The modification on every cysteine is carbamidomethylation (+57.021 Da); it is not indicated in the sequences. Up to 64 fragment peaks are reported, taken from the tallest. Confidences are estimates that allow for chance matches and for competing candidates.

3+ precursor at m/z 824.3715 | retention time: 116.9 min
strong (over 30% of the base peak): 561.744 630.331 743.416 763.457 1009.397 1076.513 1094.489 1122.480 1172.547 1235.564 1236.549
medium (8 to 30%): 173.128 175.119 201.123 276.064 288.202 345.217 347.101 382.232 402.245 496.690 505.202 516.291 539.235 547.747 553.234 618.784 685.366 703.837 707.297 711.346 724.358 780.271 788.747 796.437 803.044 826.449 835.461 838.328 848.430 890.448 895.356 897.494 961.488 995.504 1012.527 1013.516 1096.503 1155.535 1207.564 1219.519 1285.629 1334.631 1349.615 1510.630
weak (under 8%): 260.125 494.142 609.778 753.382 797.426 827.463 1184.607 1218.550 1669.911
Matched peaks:
- 175.119: y1
- 288.202: y2
- 402.245: y3
- 516.291: y4
- 630.331: y5
- 743.416: y6
- 890.448: y7
- 961.488: y8
- 1076.513: y9
- 1236.549: y10
- 1349.615: y11
- 707.297: b5
- 838.328: b6
- 895.356: b7
- 1009.397: b8
- 505.202: b8(2+)
- 1122.480: b9
- 561.744: b9(2+)
- 1235.564: b10
- 1510.630: b12
- 826.449: y7-64
- 897.494: y8-64
- 1172.547: y10-64
- 1219.519: y10-17
- 1285.629: y11-64
- 496.690: b8-17(2+)
- 553.234: b9-17(2+)
- 1218.550: b10-17
- 609.778: b10-17(2+)
- 1094.489: a9
- 1207.564: a10
- 803.044: precursor-64(3+)
- 276.064: internal CD
- 347.101: internal CDA
Candidate sequences:
1. FRECNMGNLICDAM[Oxidation]INNNLR [very strong, 99%]
Modifications: oxidation on M14; Theoretical neutral mass: 2470.0974 Da; Share of listed intensity explained: 72%; Bond coverage: 15 of 19; Neutral mass: 2470.093 Da; Order taken from the database: F1-N5

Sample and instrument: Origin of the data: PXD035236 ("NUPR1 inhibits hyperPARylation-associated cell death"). Source species: Homo sapiens. Digestion protease: trypsin. Spectra were acquired by HCD fragmentation; the instrument was Q Exactive Plus.